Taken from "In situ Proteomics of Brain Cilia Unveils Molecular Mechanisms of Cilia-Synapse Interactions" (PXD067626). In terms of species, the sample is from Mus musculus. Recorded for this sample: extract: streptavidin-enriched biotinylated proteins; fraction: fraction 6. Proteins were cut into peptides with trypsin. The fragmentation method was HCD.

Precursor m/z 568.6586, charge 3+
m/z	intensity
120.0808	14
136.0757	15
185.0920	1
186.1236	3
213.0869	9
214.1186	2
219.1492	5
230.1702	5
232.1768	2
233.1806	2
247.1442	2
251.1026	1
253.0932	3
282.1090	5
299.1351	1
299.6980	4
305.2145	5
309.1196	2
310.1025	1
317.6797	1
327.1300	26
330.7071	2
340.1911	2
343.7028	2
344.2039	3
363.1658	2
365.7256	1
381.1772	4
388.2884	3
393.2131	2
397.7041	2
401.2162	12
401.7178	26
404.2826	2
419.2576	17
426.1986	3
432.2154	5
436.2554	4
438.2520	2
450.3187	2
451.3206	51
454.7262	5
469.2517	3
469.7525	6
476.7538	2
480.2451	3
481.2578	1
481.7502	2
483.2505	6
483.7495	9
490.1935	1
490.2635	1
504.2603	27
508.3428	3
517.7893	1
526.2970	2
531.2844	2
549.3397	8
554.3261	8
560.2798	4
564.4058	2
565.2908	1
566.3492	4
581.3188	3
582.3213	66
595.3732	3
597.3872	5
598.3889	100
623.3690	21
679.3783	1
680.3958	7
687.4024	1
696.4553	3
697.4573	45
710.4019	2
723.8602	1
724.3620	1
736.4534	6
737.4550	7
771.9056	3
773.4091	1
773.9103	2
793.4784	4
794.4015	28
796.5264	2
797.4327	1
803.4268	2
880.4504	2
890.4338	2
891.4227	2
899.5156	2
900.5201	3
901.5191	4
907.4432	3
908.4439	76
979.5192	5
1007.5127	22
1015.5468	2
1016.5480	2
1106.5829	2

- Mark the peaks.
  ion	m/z
y1 +K[+304.2071]	451.3206
y2 +F	598.3889
y2 2+	299.6980
y3 +V	697.4573
y4 +V	796.5264
b1 +[+304.2071]-N	419.2576
b2 +Y	582.3213
b3 +P	679.3783
b4 +D	794.4015
b5 +N	908.4439
b6 +V	1007.5127
b7 +V	1106.5829
b2-NH3	565.2908
b5-H2O	890.4338
b5-NH3	891.4227
a2	554.3261
a5	880.4504
a6	979.5192
int(PD-CO)	185.0920
int(NV-CO)	186.1236
int(PD)	213.0869
int(NV)	214.1186
int(VF-CO)	219.1492
int(VF)	247.1442
int(PDN)	327.1300
int(PDNV)	426.1986
int(YPDN)	490.1935
immonium F	120.0808
immonium Y	136.0757
whole tag	305.2145

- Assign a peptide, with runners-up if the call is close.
  [+304.2071]-NYPDNVVFK[+304.2071] (99%)

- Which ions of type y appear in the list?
  y1, y2, y3 and y4.

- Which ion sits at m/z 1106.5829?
  Ion b7 is the peak at m/z 1106.5829: the first 7 residues (NYPDNVV), charge 1+.

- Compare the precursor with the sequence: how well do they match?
  m/z calculated: 568.6586. Resulting error: 0.0 ppm.